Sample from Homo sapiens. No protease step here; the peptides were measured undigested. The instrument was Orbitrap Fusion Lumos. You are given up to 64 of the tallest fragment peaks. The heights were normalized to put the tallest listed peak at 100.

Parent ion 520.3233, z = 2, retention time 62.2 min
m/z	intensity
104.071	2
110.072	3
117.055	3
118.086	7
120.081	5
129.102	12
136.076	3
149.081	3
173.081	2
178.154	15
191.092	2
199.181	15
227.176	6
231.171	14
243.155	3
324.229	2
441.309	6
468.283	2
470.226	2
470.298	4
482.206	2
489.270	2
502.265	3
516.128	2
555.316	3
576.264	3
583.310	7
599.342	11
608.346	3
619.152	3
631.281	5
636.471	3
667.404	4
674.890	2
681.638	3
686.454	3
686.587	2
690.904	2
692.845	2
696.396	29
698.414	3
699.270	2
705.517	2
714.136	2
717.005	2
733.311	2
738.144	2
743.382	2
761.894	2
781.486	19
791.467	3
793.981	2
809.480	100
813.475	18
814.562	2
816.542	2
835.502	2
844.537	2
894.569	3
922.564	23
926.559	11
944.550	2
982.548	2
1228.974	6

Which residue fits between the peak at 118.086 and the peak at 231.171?
The spacing of 113.085 matches leucine or isoleucine (L/I), whose residue mass is 113.084.

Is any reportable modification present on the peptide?
Modifications to report: none.

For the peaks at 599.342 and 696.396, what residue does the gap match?
It works out to 97.054, which fits proline (P) (residue mass 97.053).

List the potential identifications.
ILDKEPIIV
Certainty: very strong

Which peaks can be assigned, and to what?
- y1, 118.086
- y2, 231.171
- y4, 441.309
- y7, 813.475
- y8, 926.559
- b2, 227.176
- b4, 470.298
- b5, 599.342
- b6, 696.396
- b7, 809.480
- b8, 922.564
- b7-H2O, 791.467
- a2, 199.181
- a7, 781.486
- a8, 894.569
- PII internal, 324.229
- KEPI internal, 468.283
- DKEP internal, 470.226